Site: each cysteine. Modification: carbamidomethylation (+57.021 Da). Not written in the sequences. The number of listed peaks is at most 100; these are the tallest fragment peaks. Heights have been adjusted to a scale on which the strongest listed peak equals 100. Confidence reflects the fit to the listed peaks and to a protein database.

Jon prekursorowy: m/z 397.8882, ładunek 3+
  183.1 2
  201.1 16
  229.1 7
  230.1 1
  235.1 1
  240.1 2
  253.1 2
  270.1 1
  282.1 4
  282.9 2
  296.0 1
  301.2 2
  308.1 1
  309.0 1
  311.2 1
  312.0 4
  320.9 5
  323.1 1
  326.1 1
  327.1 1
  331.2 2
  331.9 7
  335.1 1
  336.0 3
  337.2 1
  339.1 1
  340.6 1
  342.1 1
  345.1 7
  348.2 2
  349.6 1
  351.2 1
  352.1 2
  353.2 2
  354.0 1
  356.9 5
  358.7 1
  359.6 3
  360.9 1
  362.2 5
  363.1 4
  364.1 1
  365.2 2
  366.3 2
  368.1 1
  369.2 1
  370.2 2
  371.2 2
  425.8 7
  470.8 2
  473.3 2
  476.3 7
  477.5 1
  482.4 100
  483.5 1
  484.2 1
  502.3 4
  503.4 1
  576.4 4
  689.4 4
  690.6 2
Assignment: DLIRSMLRST 0.98
PTMs: none | Bond coverage: 3 of 9 | Residues the ladder does not order: D1-L2, R4-M6, L7-T10
Peak identities:
482.4,y(8)++
201.1,a(2)
229.1,b(2)
476.3,y(4)
425.8,y(7)++
345.1,y(3)-H2O
477.5,y(4) isotope

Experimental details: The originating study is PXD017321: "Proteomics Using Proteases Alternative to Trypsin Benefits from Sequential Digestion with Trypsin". Sample: Schizosaccharomyces pombe OY26. Tandem mass spectra were obtained on LTQ Orbitrap Elite by means of CID fragmentation. The fragment scans are low resolution (about ±0.5 m/z).